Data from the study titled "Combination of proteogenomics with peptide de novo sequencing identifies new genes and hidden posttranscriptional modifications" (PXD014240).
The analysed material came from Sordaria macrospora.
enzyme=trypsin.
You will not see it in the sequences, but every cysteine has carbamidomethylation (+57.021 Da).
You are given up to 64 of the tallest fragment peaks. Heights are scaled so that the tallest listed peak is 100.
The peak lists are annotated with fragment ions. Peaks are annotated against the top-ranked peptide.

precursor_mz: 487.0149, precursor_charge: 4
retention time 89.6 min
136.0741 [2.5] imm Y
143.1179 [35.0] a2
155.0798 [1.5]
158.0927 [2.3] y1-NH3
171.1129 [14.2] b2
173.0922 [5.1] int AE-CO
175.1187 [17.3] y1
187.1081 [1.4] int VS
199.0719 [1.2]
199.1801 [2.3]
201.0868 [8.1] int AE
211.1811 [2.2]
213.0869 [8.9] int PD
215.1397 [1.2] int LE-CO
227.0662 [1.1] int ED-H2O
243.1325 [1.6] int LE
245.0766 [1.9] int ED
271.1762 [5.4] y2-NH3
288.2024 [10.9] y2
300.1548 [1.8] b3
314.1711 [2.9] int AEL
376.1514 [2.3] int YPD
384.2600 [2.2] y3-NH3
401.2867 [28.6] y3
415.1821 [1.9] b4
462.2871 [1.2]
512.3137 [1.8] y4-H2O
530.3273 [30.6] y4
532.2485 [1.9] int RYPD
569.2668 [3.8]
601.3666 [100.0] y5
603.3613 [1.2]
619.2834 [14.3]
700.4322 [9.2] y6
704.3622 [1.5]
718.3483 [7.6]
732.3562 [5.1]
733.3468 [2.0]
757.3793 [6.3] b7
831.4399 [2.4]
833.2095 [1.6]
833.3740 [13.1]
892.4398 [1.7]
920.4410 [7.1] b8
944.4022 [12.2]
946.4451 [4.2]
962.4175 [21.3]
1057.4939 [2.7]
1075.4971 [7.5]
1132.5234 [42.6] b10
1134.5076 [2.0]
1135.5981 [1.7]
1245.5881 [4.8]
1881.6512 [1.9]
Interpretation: GLEDVSRYPDLVAELLR
Probability correct: 0.99
Modified residues: none
Formula: C86H141N23O28
Precursor mass error: -0.6 ppm
Share of listed intensity explained: 75%
Cleavages seen: 12 of 16
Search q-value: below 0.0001
Source protein: Dipeptidase (SMACR_06589, A0A8S8ZTT7)
Order taken from the database: G1-L2, V5-R7, P9-D10